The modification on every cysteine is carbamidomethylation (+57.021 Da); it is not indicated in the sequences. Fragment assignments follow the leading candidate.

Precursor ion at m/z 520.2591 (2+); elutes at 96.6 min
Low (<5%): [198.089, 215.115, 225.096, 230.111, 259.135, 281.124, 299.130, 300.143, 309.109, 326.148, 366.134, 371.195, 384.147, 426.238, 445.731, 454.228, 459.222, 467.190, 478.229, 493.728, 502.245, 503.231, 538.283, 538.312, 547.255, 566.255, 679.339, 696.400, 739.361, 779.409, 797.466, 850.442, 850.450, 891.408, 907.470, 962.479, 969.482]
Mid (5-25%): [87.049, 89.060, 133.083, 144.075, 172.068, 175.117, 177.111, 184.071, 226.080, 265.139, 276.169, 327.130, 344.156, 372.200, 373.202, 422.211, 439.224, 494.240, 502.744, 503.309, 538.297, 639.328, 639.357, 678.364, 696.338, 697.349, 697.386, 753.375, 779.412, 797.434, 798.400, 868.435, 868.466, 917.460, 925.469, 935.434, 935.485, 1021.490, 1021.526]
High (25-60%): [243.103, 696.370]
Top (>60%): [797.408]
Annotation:
y1 +R: 175.117
y2 +T: 276.169
y3 +Y: 439.224
y4 +V: 538.297
y5 +T: 639.357
y6 +G: 696.370
y7 +T: 797.408
y8 +A: 868.466
y9 +G: 925.469
b4: 344.156
y2-17: 259.135
y3-17: 422.211
y6-18: 678.364
y6-17: 679.339
y7-18: 779.409
y8-18: 850.442
y9-18: 907.470
y9-18^2: 454.228
b3-18: 225.096
b3-17: 226.080
b4-18: 326.148
b4-17: 327.130
b5-17: 384.147
a2: 144.075
a3: 215.115
Proposed peptide: NGATGTVYTR
Posterior probability: 0.99
Modified residues: none
Elemental formula: C43H70N14O16
Precursor mass error: -5.6 ppm
Intensity explained: 45%
Bond coverage: 9 of 9
Protein: Replicative DNA helicase DnaB (dnaB, O25916)
Position in protein: 447-456
Organism: Helicobacter pylori
Neutral mass: 1038.504 Da

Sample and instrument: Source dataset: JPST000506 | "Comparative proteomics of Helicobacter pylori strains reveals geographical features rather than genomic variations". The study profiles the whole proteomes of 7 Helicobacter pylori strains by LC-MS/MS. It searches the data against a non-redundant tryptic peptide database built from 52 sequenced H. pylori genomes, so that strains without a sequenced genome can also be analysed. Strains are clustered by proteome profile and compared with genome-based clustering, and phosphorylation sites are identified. Sample conditions: organism: Helicobacter pylori. Proteolytic enzyme: trypsin.